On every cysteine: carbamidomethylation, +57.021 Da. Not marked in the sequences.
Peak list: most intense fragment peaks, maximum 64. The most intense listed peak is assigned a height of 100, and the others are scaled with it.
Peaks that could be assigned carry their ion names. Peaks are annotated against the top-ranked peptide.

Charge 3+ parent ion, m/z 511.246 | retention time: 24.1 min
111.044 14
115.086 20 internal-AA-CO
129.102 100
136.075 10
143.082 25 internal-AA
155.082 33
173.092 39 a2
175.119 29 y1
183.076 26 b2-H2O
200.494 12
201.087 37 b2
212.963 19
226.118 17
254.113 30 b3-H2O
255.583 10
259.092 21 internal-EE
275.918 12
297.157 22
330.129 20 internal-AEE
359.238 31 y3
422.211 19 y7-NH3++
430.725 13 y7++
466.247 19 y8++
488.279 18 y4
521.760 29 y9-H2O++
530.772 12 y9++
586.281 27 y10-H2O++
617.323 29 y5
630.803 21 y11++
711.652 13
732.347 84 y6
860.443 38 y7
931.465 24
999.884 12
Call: EAAAEEAKDEEAIR
Certainty: 0.99
Modifications: none | Molecular formula: C62H102N18O27 | Calculated monoisotopic mass: 1530.7162 Da | Share of listed intensity explained: 66% | Measured neutral mass: 1530.716 Da | Order taken from the database: E1-A2, A4-E5, A12-I13

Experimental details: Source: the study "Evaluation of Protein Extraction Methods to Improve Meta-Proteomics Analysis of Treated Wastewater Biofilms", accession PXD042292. The protease here was trypsin. Data acquired on Q Exactive HF.